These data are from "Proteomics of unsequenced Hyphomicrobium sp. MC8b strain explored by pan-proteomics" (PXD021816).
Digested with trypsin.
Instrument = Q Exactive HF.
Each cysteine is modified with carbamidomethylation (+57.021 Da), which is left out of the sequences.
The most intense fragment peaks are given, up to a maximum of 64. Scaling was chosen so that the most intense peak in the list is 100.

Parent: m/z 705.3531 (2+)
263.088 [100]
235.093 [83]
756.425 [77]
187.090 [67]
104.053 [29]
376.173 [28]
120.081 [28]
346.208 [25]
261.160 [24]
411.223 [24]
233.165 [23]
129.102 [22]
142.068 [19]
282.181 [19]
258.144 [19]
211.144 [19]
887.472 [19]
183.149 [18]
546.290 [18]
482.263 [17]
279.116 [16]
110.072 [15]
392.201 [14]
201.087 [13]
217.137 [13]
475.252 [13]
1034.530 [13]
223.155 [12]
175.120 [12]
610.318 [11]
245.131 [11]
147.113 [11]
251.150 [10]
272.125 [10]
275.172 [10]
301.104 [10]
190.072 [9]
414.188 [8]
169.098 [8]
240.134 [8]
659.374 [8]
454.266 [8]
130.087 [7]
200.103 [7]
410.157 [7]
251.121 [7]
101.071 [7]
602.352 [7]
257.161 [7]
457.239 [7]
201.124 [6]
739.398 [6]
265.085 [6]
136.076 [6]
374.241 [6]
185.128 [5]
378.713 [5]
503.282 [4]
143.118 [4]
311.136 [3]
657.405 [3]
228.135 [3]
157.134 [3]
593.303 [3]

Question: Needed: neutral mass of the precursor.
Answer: Take the m/z, subtract 1.00728, multiply what remains by 2, and you get 1408.692 Da.

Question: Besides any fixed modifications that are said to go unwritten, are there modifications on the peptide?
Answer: No, none.

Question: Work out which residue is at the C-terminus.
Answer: Lysine, written K.

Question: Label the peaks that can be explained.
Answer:
y1 +K	147.113
y2 +Q	275.172
y3 +A	346.208
y4 +E	475.252
y5 +A	546.290
y6 +L	659.374
y7 +P	756.425
y7++	378.713
y8 +M	887.472
y9 +F	1034.530
b2 +MM	263.088
b3 +I	376.173
y1-H2O	129.102
y1-NH3	130.087
y2-H2O	257.161
y2-NH3	258.144
y4-H2O	457.239
y7-NH3	739.398
a2	235.093
internal-LA-CO	157.134
internal-PL-CO	183.149
internal-LA	185.128
internal-AQ	200.103
internal-AE	201.087
internal-PL	211.144
internal-MI-CO	217.137
internal-IF-CO	233.165
internal-MI	245.131
internal-FM-CO	251.121
internal-IF	261.160
internal-AEA	272.125
internal-FM	279.116
internal-PLA	282.181
internal-MIF	392.201
internal-PLAE	411.223
internal-PLAEA	482.263
internal-PLAEAQ	610.318
Q immonium	101.071
M immonium	104.053
F immonium	120.081

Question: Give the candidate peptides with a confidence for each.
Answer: MMIFMPLAEAQK [99%]

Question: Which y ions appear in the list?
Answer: y1, y2, y3, y4, y5, y6, y7, y8 and y9.